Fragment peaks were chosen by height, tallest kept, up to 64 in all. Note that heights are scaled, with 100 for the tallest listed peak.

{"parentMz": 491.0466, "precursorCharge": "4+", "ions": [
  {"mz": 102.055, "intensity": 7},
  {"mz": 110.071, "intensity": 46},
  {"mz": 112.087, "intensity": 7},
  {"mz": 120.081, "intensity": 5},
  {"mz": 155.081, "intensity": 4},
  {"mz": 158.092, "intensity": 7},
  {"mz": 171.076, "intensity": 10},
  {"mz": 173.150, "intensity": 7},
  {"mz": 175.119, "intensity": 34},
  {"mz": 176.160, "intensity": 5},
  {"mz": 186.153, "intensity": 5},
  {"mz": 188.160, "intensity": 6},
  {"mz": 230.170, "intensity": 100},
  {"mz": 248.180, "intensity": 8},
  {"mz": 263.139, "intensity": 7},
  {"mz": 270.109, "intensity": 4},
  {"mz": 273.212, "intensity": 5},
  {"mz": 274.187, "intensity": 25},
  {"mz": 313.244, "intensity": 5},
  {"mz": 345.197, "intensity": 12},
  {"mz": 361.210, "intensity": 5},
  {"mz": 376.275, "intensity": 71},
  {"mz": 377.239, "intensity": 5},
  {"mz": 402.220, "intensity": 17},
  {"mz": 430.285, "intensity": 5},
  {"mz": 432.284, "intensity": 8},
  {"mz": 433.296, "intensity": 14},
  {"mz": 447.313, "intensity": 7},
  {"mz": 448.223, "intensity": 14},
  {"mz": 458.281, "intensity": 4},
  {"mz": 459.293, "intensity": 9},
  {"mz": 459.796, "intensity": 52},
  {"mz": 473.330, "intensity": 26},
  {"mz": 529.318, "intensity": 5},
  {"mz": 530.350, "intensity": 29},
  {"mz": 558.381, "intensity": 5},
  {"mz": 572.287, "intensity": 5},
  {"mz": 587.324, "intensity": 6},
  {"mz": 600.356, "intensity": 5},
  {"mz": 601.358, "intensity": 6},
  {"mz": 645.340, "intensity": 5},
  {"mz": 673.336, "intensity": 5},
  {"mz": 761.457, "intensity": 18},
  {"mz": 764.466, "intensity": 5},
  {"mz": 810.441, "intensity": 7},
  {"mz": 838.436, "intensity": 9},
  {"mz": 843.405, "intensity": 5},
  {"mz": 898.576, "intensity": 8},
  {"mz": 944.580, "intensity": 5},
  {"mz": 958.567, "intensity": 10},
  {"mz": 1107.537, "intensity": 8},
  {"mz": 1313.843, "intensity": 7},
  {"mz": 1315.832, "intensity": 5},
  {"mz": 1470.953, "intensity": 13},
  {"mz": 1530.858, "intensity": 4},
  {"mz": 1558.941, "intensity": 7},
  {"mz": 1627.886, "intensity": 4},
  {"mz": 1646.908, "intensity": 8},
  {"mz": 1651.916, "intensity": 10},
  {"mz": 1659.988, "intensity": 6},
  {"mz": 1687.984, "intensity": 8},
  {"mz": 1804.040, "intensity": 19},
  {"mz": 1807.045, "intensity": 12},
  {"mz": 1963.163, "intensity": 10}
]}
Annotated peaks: 102.06 = imm E, 112.09 = imm R-NH3, 158.09 = y1-NH3, 175.12 = y1, 230.17 = intact tag, 274.19 = y2, 345.20 = b1, 430.29 = a2, 458.28 = b2, 587.32 = b3, 944.58 = b4, 1558.94 = b7, 1659.99 = a8, 1687.98 = b8
Leading candidate: (tmt)-DLEK(tmt)QK(tmt)EEVR, fairly confident
Mods: a TMT 6/10/11-plex tag on the N-terminus, a TMT 6/10/11-plex tag on K4 and a TMT 6/10/11-plex tag on K6 | Theoretical neutral mass: 1960.1562 Da | Share of listed intensity explained: 29% | Bond coverage: 7 of 9 | Order not fixed by the main ion series: Q5-E7

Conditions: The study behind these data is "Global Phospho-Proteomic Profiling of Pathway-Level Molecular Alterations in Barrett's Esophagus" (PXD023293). Organism(s): Homo sapiens. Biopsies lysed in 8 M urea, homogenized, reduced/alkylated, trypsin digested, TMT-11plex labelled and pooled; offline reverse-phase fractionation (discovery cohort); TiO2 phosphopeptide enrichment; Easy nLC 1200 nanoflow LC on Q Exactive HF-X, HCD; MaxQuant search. Sample details: material: esophageal biopsy; multiplexed: Barrett's esophagus, paired adjacent normal and non-Barrett's control biopsies. Proteins were cut into peptides with trypsin. Mass spectrometer used: Q Exactive HF-X. The peak lists were processed by MaxQuant, which moves fragments of known charge to their 1+ m/z.